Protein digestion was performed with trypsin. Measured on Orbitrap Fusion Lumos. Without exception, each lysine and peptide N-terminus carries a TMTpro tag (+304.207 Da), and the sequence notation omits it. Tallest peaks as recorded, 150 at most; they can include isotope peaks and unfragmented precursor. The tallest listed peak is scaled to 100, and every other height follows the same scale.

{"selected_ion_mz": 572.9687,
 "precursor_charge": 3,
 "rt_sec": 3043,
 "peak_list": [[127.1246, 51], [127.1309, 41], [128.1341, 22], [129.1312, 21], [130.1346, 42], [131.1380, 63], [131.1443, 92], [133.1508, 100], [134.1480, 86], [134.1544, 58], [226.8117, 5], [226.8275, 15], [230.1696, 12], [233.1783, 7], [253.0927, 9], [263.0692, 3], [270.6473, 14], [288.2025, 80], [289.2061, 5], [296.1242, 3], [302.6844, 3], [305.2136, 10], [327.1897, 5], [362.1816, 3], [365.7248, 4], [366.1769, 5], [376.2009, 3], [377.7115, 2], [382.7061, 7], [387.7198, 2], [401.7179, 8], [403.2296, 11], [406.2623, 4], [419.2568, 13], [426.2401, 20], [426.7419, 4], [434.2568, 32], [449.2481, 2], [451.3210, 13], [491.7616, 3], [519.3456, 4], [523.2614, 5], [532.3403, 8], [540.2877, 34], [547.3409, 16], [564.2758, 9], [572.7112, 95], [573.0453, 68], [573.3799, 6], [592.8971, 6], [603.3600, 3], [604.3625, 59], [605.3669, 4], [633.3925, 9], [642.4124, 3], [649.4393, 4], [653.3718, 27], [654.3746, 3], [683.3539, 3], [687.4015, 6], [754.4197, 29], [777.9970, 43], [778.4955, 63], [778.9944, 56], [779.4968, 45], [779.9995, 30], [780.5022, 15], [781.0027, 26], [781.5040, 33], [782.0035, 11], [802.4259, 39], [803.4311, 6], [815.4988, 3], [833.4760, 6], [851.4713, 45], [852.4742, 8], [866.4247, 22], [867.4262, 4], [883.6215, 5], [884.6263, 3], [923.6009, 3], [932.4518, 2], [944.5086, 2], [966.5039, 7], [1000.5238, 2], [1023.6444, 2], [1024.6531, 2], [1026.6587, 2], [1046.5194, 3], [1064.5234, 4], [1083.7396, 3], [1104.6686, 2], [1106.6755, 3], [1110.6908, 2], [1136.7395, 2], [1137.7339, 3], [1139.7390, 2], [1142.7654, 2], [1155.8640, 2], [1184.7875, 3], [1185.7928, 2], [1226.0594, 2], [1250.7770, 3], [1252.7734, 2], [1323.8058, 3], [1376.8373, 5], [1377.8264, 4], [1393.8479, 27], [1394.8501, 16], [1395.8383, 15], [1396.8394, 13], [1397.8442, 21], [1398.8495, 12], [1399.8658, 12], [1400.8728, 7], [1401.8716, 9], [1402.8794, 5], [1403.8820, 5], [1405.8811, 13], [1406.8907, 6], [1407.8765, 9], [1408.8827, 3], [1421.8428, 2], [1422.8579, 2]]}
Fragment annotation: reporter ion = 127.1246; reporter ion = 127.1309; reporter ion = 128.1341; reporter ion = 129.1312; reporter ion = 130.1346; reporter ion = 131.1380; reporter ion = 131.1443; reporter ion = 133.1508; reporter ion = 134.1480; reporter ion = 134.1544; internal HD = 253.0927; internal M(+15.99)D = 263.0692; y4²⁺ = 270.6473; y2 = 288.2025; y2 13C = 289.2061; tag ion = 305.2136; y5²⁺ = 327.1897; internal IHD = 366.1769; y6²⁺ = 377.7115; y3 = 403.2296; a1 = 406.2623; y7²⁺ = 426.2401; y7²⁺ 13C = 426.7419; b1 = 434.2568; internal PTIH = 449.2481; a2 = 519.3456; y4-NH3 = 523.2614; y4 = 540.2877; b2 = 547.3409; internal PTIHD = 564.2758; b3 = 604.3625; b3 13C = 605.3669; y5 = 653.3718; y5 13C = 654.3746; b4-CH4SO = 687.4015; y6 = 754.4197; b5-CH4SO = 802.4259; b5-CH4SO 13C = 803.4311; y7 = 851.4713; y7 13C = 852.4742; b5 = 866.4247; b5 13C = 867.4262; y8 = 966.5039; b7-CH4SO = 1000.5238; b7-H2O = 1046.5194; b7 = 1064.5234
Proposed peptides:
- ELGM(+15.99)DPTIHDIR - 99%
Mods: oxidation on M4
Calculated monoisotopic mass: 1715.8837 Da
Matched intensity: 56%
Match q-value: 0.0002